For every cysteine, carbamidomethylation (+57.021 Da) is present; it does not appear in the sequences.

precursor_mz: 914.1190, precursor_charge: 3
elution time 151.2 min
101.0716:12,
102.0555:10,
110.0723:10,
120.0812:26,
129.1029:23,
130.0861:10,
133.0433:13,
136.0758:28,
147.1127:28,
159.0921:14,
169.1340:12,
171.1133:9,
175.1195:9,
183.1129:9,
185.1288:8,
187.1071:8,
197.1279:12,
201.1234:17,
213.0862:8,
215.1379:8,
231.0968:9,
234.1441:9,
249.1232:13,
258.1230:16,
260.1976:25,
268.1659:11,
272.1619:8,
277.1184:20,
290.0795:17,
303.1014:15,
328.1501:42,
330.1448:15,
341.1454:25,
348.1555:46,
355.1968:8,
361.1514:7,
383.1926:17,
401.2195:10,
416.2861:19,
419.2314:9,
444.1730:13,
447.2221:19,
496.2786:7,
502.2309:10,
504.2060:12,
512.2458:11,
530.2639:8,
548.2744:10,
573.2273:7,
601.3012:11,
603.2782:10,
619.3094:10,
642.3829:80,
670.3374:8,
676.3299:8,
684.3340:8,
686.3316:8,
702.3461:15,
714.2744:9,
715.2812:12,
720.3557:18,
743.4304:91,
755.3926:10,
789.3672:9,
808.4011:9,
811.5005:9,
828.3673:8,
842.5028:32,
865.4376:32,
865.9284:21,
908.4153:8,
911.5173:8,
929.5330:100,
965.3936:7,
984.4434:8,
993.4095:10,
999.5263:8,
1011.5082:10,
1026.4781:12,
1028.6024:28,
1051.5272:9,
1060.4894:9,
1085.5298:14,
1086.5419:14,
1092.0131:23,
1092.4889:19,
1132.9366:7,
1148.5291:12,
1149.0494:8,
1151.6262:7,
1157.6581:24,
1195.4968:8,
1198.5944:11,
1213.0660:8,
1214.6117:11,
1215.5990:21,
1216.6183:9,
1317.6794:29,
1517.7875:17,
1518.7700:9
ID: EFAVTATPDQYSLCEVSVTPEGVIK
Confidence: confident, 99%
Next best: none found
Modifications: only the fixed ones
Molecular formula: C121H190N28O42S
Monoisotopic mass: 2739.3313 Da
Mass error: +1.4 ppm
Bonds covered: 17 of 24
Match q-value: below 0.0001
Protein: Rap guanine nucleotide exchange factor 2 (RAPGEF2, Q9Y4G8)
Species: Homo sapiens
Neutral mass: 2739.335 Da
Order not shown by the fragments: E1-F2, P8-Q10, S12-L13, C14-E15, P20-E21, G22-V23
Peak annotations: [(929.53, "y9"), (743.43, "y7"), (642.38, "y6"), (348.16, "b3"), (328.15, "int(TPE)"), (842.50, "y8"), (1317.68, "y12"), (1028.60, "y10"), (136.08, "imm Y"), (147.11, "y1"), (120.08, "imm F"), (341.15, "int(PDQ)"), (260.20, "y2"), (129.10, "y1-18"), (277.12, "b2"), (416.29, "y4"), (447.22, "b4"), (720.36, "b7"), (1517.79, "y14"), (383.19, "int(PEGV)"), (290.08, "int(CE)"), (201.12, "int(VT)"), (330.14, "b3-18"), (702.35, "b7-18"), (249.12, "a2"), (133.04, "imm C(cam)"), (504.21, "int(PDQY)"), (101.07, "imm Q"), (601.30, "b6-18"), (102.06, "a1"), (130.09, "y1-17"), (619.31, "b6"), (502.23, "int(LCEV)"), (548.27, "b5"), (1060.49, "b10"), (419.23, "a4"), (171.11, "int(AV)"), (183.11, "int(VT-18)"), (530.26, "b5-18"), (272.16, "int(AVT)"), (213.09, "int(PD)"), (911.52, "y9-18"), (187.11, "int(VS)"), (496.28, "int(PEGVI)"), (361.15, "int(SLC)")]

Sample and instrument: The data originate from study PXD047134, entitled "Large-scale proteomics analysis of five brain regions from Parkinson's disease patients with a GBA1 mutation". The sample was prepared from Homo sapiens. Recorded for this sample: material: brain tissue; clinical group: idiopathic Parkinson's disease. enzyme=trypsin. Recorded with HCD fragmentation (instrument: Q Exactive HF).